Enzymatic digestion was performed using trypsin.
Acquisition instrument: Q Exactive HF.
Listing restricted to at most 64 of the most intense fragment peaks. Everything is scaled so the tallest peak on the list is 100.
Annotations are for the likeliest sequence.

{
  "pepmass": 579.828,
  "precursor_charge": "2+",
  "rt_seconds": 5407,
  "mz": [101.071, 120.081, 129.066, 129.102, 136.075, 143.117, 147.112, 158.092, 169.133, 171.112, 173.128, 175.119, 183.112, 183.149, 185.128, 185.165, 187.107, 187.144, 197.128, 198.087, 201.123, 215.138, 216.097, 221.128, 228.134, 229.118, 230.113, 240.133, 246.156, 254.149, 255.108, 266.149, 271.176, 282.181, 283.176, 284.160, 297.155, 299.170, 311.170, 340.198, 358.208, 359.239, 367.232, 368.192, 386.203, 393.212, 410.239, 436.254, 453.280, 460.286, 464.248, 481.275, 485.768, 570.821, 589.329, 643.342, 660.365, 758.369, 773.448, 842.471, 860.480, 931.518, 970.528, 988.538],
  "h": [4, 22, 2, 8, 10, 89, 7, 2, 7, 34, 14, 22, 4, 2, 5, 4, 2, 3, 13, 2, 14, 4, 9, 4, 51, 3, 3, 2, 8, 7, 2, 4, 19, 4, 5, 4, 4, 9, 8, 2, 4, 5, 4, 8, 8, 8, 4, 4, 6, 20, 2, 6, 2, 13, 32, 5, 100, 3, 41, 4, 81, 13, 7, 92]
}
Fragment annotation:
| m/z | ion |
|---|---|
| 101.071 | internal GA-CO |
| 129.066 | internal GA |
| 143.117 | a2 |
| 158.092 | y1-NH3 |
| 171.112 | b2 |
| 173.128 | internal SI-CO |
| 175.119 | y1 |
| 183.112 | internal SI-H2O |
| 185.128 | internal IA |
| 187.144 | internal TL-CO |
| 197.128 | internal TL-H2O |
| 198.087 | internal GAS-H2O |
| 201.123 | internal SI |
| 215.138 | internal TL |
| 216.097 | internal GAS |
| 228.134 | b3 |
| 246.156 | y2 |
| 271.176 | a4 |
| 299.170 | b4 |
| 358.208 | a5 |
| 359.239 | y3 |
| 368.192 | b5-H2O |
| 386.203 | b5 |
| 460.286 | y4 |
| 481.275 | b6-H2O |
| 485.768 | y10-H2O 2+ |
| 570.821 | p-H2O 2+ |
| 589.329 | y5 |
| 643.342 | y6-NH3 |
| 660.365 | y6 |
| 773.448 | y7 |
| 842.471 | y8-H2O |
| 860.480 | y8 |
| 931.518 | y9 |
| 970.528 | y10-H2O |
| 988.538 | y10 |
Ranking:
  GIGASIAETLAR: 99%
Molecular formula: C49H87N15O17 | Calculated mass: 1157.6404 Da | Matched intensity: 84% | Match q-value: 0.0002 | Observed mass: 1157.641 Da